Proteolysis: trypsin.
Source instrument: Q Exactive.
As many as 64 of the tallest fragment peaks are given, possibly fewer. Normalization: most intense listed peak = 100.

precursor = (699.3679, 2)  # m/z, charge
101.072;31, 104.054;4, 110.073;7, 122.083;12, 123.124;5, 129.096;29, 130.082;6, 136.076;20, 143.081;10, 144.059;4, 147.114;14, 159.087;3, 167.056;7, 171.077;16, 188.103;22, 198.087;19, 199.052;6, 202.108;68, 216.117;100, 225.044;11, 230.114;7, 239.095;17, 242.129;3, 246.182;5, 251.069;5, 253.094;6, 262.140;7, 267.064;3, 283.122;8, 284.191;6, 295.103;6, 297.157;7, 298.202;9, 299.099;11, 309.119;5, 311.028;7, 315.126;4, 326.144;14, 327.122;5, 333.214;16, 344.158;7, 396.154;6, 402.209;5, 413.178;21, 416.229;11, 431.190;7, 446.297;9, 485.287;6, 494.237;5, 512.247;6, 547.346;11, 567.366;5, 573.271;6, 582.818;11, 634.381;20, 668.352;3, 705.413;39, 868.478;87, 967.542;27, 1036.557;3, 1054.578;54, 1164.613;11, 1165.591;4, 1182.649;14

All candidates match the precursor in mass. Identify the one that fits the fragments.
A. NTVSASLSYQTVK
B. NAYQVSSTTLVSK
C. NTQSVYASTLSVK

Answer C: NTQSVYASTLSVK. Looking at matched b and y ions, we get 3 for A, 4 for B and 13 for C.

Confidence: 0.99
Annotated peaks: 101.072 -> imm. Q, 136.076 -> imm. Y, 147.114 -> y1, 188.103 -> a2, 198.087 -> b2-H2O, 230.114 -> TQ internal, 246.182 -> y2, 326.144 -> b3-H2O, 333.214 -> y3, 344.158 -> b3, 413.178 -> b4-H2O, 431.190 -> b4, 446.297 -> y4, 512.247 -> b5-H2O, 547.346 -> y5, 582.818 -> y11-H2O^2, 634.381 -> y6, 705.413 -> y7, 868.478 -> y8, 967.542 -> y9, 1036.557 -> y10-H2O, 1054.578 -> y10, 1164.613 -> y11-H2O, 1182.649 -> y11